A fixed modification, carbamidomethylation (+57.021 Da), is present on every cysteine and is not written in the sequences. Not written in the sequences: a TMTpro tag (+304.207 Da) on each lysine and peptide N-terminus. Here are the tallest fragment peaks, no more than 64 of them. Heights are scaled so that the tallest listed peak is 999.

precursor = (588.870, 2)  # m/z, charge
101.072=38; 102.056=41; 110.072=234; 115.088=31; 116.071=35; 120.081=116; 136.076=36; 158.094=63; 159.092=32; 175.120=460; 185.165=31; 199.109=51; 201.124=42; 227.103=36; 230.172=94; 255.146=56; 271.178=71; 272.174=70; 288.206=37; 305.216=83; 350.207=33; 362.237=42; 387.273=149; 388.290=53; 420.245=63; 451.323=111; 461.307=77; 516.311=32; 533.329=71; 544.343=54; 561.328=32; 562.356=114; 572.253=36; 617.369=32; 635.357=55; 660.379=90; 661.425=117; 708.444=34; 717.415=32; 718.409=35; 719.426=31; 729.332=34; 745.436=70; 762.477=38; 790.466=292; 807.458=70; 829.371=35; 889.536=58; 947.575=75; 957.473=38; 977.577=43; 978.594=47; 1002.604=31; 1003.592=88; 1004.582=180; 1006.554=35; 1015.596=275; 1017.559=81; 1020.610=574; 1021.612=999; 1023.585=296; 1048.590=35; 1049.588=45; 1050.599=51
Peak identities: {"175.12": "y1", "288.21": "y2", "387.27": "y3", "516.31": "y4", "362.24": "b1", "461.31": "b2", "562.36": "b3", "661.43": "b4", "790.47": "b5", "889.54": "b6", "158.09": "y1-NH3", "271.18": "y2-NH3", "350.21": "y6-NH3 2+", "544.34": "b3-H2O", "762.48": "a5", "102.06": "imm(E)", "305.22": "whole tag"}
Possible identities:
1. GVTVEVIR 99%
Modified residues: only the fixed ones; Molecular formula: C46[13C]7H94N12[15N]2O15; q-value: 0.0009; Protein match: SH3 and PX domain-containing protein 2A (Sh3pxd2a, O89032); Precursor neutral mass: 1175.725 Da; Residues the ladder does not order: none

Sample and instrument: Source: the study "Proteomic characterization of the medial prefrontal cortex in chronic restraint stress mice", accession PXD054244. The sample material stems from Mus musculus. Cleaved with trypsin. The instrument used was Orbitrap Fusion Lumos.